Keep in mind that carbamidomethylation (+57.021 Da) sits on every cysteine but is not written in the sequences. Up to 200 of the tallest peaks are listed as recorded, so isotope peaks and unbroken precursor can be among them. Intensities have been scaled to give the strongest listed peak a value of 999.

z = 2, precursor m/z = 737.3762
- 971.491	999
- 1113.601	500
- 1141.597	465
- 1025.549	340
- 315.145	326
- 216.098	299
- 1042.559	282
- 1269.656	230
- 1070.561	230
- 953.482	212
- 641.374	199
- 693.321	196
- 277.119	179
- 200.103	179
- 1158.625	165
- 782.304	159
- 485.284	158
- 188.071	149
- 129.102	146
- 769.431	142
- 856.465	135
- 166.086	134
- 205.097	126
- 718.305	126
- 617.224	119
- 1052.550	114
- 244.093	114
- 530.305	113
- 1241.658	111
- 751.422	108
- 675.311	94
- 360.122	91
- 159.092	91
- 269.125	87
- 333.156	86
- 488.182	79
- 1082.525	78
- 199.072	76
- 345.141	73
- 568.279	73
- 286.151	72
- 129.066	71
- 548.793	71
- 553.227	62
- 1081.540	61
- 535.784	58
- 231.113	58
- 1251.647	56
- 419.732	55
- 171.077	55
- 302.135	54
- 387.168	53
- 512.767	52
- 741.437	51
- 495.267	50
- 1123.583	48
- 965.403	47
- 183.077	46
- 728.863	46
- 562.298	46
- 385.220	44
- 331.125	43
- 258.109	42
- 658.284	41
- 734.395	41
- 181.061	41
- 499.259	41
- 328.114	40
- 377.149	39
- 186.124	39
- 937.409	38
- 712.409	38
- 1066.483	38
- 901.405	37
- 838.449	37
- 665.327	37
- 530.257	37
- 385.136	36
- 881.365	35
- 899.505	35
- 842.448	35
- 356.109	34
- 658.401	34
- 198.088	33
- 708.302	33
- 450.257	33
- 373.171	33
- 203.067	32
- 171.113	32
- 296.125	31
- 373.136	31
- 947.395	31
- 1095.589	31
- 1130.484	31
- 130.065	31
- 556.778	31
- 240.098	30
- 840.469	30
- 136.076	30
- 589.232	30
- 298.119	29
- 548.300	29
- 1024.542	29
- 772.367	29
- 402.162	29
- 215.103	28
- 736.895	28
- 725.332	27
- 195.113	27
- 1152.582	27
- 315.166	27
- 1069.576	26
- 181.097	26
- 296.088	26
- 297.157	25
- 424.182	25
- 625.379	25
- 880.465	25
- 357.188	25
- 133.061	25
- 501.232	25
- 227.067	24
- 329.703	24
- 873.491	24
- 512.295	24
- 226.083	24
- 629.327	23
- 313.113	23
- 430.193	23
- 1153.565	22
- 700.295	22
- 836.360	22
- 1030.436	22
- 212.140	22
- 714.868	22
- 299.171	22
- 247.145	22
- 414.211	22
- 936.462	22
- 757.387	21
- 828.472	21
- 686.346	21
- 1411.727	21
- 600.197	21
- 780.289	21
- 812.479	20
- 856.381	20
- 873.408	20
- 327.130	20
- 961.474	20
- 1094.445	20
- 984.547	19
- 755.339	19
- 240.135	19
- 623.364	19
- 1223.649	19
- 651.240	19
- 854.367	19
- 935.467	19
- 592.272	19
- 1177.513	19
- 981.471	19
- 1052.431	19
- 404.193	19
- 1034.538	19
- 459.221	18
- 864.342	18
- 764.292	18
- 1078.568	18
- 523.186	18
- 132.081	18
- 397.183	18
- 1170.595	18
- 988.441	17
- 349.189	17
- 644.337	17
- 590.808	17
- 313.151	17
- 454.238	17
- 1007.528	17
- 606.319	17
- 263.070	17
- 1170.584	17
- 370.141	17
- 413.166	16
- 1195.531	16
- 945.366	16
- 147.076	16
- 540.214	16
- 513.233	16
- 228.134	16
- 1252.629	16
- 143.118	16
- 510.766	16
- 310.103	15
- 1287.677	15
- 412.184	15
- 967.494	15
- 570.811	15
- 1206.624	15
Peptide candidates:
  ERAGVKQSDVAQW, probability 0.99
Modified residues: none
Calculated mass: 1472.7372 Da
Mass error: +0.4 ppm
Intensity explained: 45%
Cleavages seen: 11 of 12
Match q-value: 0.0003
Protein: Acetyl-CoA acetyltransferase homolog, mitochondrial (kat-1, Q22100)
Position in protein: 318-330
Taxon: Caenorhabditis elegans
Fragment ions: 205.097 is y1, 333.156 is y2, 404.193 is y3, 961.474 is y8, 286.151 is b2, 357.188 is b3, 414.211 is b4, 641.374 is b6, 769.431 is b7, 385.220 is b7²⁺, 856.465 is b8, 971.491 is b9, 1070.561 is b10, 535.784 is b10²⁺, 1141.597 is b11, 1269.656 is b12, 315.145 is y2-H2O, 387.168 is y3-NH3, 1170.595 is y11-H2O, 269.125 is b2-NH3, 397.183 is b4-NH3, 495.267 is b5-H2O, 623.364 is b6-H2O, 751.422 is b7-H2O, 838.449 is b8-H2O, 419.732 is b8-H2O²⁺, 953.482 is b9-H2O, 1052.550 is b10-H2O, 1123.583 is b11-H2O, 562.298 is b11-H2O²⁺, 1251.647 is b12-H2O, 1252.629 is b12-NH3, 741.437 is a7, 828.472 is a8, 1042.559 is a10, 1113.601 is a11, 1241.658 is a12, 728.863 is prec-NH3²⁺, 228.134 is int(AGV), 299.171 is int(VAQ), 302.135 is int(SDV), 313.113 is int(QSD-H2O), 331.125 is int(QSD), 373.171 is int(SDVA), 430.193 is int(QSDV), 459.221 is int(KQSD), 159.092 is W immonium

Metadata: Species of origin: Caenorhabditis elegans. Conditions of this sample: strain: syp-4::ha(ie29); gfp::cosa-1(meIs8); genotype: HA-tagged SYP-4, GFP-tagged COSA-1; material: meiotic nuclei from germline; time: young adult (48 hours after L1); medium: peptone-enriched nematode growth medium with E. coli OP50; treatment: bait: anti-HA antibody (SYP-4::HA); extract: anti-HA immunoprecipitation, in-gel digestion. Digestion was done with chymotrypsin.